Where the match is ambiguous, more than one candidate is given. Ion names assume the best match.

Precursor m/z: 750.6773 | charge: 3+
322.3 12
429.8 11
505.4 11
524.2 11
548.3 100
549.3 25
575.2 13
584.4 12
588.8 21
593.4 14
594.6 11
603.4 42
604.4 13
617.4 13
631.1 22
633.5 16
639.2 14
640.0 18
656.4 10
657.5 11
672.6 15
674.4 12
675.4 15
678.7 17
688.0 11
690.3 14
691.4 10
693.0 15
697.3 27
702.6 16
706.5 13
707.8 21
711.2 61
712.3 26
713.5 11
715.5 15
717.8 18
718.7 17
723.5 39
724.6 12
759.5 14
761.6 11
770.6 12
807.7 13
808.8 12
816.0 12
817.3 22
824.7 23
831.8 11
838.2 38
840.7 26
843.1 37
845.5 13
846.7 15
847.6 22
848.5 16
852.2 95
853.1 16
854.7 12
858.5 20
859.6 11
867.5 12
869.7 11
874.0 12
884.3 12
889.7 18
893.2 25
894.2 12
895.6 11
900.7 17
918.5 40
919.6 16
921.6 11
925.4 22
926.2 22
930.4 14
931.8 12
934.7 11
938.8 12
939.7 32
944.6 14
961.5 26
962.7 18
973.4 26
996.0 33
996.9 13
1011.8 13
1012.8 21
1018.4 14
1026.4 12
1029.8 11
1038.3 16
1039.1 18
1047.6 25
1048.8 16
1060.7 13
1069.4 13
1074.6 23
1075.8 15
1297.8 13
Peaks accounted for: y2 322.3, y4 548.3, y5 711.2, y6 858.5, y7 973.4, y8 1074.6, y11++ 702.6, y13++ 824.7, b5 603.4, b7 847.6, b8 918.5, b10++ 588.8, b13++ 770.6, b14++ 852.2, b15++ 900.7, b14-H2O++ 843.1, y17++ or b9 1047.6, y4 isotope 549.3, b5 isotope 604.4, y5 isotope 712.3, y6 isotope 859.6, b8 isotope 919.6
Potential peptides:
1. RIEGFPFAEETDM[+15.9949]YPEFR: confident
Explained intensity: 36%; Bonds covered: 10 of 17; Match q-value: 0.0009; Precursor neutral mass: 2249.010 Da

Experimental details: Species in the dataset: Mus musculus and Rattus norvegicus. The sample: material: brain membrane fraction; treatment: affinity purification with anti-NXPH3; method: Orbitrap Elite, CID top10. The protease here was trypsin. Fragmentation: CID. Fragment m/z values are accurate only to about 0.5.